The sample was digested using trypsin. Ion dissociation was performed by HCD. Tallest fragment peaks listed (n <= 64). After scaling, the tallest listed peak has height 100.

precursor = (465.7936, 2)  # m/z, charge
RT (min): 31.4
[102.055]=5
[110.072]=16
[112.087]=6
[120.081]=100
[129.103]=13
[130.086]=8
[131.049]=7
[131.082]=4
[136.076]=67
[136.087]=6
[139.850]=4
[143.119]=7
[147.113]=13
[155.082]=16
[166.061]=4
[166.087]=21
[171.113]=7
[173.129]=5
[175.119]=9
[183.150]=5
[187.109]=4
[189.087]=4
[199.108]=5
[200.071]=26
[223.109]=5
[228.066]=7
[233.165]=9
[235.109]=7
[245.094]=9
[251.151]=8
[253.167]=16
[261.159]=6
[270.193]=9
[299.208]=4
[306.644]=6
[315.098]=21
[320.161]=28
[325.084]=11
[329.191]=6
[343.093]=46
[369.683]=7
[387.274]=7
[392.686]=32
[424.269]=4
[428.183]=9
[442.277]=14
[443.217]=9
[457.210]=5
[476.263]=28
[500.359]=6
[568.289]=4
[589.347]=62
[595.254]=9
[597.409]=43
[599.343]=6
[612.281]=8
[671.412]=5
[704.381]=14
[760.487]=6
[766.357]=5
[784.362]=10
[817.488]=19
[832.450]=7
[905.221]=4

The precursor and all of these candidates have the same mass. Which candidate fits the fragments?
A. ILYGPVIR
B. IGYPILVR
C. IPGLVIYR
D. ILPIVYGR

Which one? B, IGYPILVR. The counts of b and y ions that match are 3 for A, 8 for B, 2 for C and 2 for D.

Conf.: 0.99
Ions assigned: [(175.119, "y1"), (387.274, "y3"), (500.359, "y4"), (597.409, "y5"), (299.208, "y5 2+"), (760.487, "y6"), (817.488, "y7"), (171.113, "b2"), (143.119, "a2"), (112.087, "Imm-R-NH3"), (136.076, "Imm-Y")]